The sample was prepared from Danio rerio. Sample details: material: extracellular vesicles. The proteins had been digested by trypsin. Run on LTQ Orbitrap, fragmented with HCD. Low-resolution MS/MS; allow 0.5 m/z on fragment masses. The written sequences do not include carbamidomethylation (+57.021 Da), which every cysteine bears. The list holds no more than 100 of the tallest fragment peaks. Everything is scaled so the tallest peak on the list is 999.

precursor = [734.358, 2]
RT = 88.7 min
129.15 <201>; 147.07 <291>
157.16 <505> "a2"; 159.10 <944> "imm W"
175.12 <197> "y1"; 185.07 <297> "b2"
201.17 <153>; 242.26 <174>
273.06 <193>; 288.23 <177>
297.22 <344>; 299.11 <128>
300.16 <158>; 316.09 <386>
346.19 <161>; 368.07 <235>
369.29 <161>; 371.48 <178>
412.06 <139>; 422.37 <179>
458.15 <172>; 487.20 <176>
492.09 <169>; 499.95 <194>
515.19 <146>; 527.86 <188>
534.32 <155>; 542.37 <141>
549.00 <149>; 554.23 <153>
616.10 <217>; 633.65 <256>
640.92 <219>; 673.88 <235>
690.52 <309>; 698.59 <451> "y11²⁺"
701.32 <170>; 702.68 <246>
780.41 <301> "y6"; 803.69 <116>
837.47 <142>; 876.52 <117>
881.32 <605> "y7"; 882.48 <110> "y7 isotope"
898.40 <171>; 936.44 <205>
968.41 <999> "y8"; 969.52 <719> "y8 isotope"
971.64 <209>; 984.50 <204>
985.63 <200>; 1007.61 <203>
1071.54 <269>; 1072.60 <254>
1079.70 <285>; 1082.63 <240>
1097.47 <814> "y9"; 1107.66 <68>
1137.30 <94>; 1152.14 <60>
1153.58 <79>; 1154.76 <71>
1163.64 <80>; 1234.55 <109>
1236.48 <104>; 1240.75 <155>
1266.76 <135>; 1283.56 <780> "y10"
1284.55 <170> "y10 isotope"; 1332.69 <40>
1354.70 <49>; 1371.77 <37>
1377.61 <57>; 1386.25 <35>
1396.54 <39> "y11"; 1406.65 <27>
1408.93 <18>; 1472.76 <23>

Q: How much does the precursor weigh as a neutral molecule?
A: 1466.701 Da, obtained as 2 × (m/z − 1.00728).

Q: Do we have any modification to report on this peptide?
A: None to report.

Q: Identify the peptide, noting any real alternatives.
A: AIWESTSFELER
Match confidence: 98%

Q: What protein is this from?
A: Phosphoribosylformylglycinamidine synthase (pfas, Q5TZ72), residues 998 to 1009.